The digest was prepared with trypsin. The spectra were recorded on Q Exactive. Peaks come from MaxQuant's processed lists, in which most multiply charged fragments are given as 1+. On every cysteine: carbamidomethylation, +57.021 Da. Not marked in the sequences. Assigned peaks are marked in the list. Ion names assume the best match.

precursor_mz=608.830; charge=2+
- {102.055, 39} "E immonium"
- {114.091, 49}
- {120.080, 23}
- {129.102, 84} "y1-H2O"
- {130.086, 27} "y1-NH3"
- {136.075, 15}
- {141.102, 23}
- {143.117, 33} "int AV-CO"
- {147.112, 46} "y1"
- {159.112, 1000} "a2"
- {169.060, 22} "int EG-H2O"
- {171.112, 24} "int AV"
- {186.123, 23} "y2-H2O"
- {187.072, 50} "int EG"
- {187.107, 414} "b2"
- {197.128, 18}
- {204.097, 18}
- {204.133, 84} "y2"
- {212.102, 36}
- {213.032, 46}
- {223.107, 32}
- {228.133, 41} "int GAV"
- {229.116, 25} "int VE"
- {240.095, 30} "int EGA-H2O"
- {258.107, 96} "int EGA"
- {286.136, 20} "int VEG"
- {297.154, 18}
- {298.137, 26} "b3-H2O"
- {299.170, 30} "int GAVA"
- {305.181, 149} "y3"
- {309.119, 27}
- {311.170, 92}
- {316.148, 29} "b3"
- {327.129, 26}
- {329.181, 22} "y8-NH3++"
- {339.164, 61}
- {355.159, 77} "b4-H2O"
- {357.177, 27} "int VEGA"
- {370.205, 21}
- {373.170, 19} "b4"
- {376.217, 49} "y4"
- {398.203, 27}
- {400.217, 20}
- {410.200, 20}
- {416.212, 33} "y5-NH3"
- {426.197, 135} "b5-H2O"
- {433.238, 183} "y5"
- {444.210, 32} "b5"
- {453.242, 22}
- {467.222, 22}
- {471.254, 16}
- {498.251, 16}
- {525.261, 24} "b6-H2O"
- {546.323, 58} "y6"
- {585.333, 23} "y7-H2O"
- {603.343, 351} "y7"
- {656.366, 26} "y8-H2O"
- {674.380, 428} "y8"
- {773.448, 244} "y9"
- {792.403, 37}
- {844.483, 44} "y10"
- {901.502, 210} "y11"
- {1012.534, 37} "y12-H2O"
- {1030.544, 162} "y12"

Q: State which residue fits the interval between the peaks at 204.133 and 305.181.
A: A residue mass of 101.048, that of threonine (T), matches the observed gap of 101.048.

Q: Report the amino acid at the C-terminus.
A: Lysine (K)

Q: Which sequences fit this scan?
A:
1. SVEGAVAGLGATGK [secure]

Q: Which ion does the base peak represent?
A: Identity of m/z 159.112: a2 - the first 2 residues (SV), charge 1+, minus CO.

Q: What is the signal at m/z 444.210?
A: The annotation at m/z 444.210 is b5, which stands for the first 5 residues (SVEGA), charge 1+.

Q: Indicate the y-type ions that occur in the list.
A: y1, y2, y3, y4, y5, y6, y7, y8, y9, y10, y11 and y12.

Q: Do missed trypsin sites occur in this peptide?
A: None present.